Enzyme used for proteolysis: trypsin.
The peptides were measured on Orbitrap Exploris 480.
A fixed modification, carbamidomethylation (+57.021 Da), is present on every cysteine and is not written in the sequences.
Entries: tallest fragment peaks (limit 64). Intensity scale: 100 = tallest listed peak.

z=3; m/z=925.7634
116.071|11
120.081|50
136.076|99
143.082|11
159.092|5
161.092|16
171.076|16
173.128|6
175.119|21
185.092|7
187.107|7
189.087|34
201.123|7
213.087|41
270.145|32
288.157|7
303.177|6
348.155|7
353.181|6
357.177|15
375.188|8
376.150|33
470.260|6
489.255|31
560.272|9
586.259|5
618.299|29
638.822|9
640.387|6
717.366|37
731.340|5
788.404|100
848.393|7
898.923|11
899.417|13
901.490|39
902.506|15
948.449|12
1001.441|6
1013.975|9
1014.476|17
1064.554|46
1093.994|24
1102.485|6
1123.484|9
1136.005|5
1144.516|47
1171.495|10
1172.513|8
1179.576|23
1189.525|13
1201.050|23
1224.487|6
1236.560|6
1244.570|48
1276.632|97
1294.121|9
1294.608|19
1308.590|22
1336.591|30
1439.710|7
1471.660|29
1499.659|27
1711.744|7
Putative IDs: unknown
Measured neutral mass: 2774.268 Da